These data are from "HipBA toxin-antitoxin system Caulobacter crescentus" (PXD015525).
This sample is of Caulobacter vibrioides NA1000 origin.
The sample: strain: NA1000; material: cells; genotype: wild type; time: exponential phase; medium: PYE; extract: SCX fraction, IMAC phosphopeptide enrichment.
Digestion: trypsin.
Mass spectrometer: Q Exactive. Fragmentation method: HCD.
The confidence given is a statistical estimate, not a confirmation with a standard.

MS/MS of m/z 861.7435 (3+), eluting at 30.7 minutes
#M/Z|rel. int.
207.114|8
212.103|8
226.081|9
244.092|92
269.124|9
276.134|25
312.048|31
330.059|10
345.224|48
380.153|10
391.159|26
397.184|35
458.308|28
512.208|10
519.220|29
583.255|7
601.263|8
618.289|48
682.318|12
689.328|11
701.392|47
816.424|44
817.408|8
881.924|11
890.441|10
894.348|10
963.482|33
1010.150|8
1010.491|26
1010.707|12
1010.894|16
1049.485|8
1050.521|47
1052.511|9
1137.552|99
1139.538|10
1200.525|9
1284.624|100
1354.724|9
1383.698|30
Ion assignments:
212.103,internal-PN
226.081,b2-18
244.092,b2
269.124,internal-PNG
276.134,internal-QF
345.224,y3
391.159,b3
397.184,internal-PNGQ
458.308,y4
519.220,b4
601.263,b5-17
618.289,b5
689.328,b6
701.392,y6
816.424,y7
881.924,y16-17^2+
890.441,y16^2+
963.482,y8
1050.521,y9
1137.552,y10
1200.525,b11
1284.624,y11
1383.698,y12
Top hit: DQFQVADPNGQVFSSFDNEIGLR (confident, 99%)
Chemical formula: C113H167N31O39
Precursor mass error: +1.9 ppm
Explained intensity: 80%
Bond coverage: 15 of 22
Taxon: Caulobacter vibrioides
Order not shown by the fragments: D1-Q2, P8-Q11, N18-E19, G21-R23